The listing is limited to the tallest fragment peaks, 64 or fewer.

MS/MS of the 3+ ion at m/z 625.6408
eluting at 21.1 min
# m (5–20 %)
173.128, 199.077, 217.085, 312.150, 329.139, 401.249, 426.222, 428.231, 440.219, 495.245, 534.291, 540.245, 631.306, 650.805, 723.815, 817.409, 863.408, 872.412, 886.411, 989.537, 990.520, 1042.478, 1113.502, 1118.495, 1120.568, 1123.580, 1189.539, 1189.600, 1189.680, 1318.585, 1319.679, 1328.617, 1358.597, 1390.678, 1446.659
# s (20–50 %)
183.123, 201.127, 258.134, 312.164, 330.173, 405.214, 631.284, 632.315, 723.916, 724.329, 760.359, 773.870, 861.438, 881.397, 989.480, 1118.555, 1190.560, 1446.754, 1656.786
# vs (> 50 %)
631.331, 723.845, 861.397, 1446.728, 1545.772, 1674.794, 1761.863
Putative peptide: LSEVGAEAEKTEPETER
ID confidence: almost certain, 99%
Formula: C77H127N21O33; Share of listed intensity explained: 52%; Cleavages seen: 12 of 16; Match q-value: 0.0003; Measured neutral mass: 1873.901 Da
Fragment ions: 173.128 a2, 201.127 b2, 217.085 internal-SE, 312.150 b3-H2O, 330.173 b3, 405.214 y3, 495.245 y8^2, 631.306 y5, 650.805 y11-H2O^2, 723.845 y13^2, 760.359 y6, 861.397 y7, 872.412 y16-H2O^2, 881.397 y16^2, 886.411 b9, 989.480 y8, 1118.555 y9, 1189.539 y10, 1318.585 y11, 1446.659 y13, 1545.772 y14, 1656.786 y15-H2O, 1674.794 y15, 1761.863 y16

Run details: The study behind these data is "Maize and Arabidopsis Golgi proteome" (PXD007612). Organisms in this study: Arabidopsis thaliana and Zea mays. Peptides were generated by digestion with trypsin. Spectra from TripleTOF 5600.